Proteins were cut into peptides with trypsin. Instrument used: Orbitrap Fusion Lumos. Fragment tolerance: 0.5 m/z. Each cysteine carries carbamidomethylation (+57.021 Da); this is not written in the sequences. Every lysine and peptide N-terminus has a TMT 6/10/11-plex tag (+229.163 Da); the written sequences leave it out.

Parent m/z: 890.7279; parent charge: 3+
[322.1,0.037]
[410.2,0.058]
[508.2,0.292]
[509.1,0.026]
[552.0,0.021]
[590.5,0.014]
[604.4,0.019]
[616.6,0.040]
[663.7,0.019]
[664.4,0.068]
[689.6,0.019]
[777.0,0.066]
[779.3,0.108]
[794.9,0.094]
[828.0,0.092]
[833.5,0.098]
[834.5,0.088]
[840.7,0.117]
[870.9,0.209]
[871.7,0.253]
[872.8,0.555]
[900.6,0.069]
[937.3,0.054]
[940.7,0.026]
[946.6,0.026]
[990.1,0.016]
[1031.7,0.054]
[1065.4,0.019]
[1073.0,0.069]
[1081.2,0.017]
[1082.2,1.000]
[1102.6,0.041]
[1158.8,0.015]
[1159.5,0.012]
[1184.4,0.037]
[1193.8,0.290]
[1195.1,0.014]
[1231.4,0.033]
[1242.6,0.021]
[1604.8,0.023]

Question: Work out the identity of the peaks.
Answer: 410.2 is y5-H3PO4 | 508.2 is y5 | 509.1 is y5 13C | 552.0 is b8^2 | 616.6 is b9^2 | 664.4 is y6 | 779.3 is y7 | 900.6 is b6 | 937.3 is y9 | 946.6 is b15^2 | 1031.7 is b7 | 1073.0 is b17-H2O^2 | 1082.2 is b17^2 | 1102.6 is b8 | 1193.8 is b20-H3PO4^2 | 1604.8 is b12

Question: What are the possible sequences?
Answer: TLEEVVMAEEEDEGTDRPGS(+79.97)PA (secure, 99%)

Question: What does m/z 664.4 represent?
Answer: Peak at m/z 664.4, assigned y6: the last 6 residues (RPGSPA), charge 1+.

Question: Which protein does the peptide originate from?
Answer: SAC3 domain-containing protein 1 (SAC3D1, A6NKF1), residues 383 to 404.

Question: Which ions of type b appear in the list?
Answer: b6, b7, b8, b9, b12, b15 and b17.